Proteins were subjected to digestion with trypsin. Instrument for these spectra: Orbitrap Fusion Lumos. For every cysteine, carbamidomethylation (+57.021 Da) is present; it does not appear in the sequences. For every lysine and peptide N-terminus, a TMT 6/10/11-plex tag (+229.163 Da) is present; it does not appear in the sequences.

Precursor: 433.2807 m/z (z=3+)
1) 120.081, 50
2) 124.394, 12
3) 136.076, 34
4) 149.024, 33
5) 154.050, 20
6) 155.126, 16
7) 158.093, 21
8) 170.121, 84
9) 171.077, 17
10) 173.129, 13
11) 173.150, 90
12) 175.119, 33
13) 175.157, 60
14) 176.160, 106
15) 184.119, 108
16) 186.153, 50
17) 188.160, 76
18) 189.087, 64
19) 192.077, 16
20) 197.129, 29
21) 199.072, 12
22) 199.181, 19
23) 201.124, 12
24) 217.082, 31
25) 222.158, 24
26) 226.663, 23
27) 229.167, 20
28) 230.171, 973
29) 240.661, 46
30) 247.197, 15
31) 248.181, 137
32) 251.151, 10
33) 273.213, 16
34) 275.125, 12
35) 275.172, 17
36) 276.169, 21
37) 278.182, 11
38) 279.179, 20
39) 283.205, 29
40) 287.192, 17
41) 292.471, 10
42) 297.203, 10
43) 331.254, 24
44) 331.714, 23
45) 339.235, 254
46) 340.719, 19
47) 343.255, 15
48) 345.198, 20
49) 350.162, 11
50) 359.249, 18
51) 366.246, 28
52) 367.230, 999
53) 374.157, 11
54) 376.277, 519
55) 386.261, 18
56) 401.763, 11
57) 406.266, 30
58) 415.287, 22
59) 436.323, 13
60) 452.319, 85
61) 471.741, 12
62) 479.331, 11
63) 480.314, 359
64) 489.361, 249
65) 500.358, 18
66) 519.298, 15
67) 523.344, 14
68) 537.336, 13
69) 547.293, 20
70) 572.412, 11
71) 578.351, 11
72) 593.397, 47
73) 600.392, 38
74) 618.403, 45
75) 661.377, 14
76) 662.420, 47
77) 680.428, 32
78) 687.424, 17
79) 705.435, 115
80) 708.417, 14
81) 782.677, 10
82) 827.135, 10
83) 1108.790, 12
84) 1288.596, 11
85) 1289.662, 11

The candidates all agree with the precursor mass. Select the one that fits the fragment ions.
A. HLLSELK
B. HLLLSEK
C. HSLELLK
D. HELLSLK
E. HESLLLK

A. Matched b and y ions stand at 12 for A, 8 for B, 5 for C, 4 for D and 4 for E.

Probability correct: 0.98
Fragment assignments: b1 (367.23); cleaved tag (230.17); y1 (376.28); b2 (480.31); a1 (339.24); y2 (489.36); y4 (705.44); b1^2+ (184.12); a2 (452.32); internal SE-CO (189.09); b4-H2O (662.42); b3 (593.40); b2^2+ (240.66); y3 (618.40); y3-H2O (600.39); b4 (680.43); internal SE (217.08); b4-H2O^2+ (331.71); b4^2+ (340.72); y1-NH3 (359.25); y4-H2O (687.42); internal LS-CO (173.13); internal SE-H2O (199.07); internal LS (201.12); b3^2+ (297.20)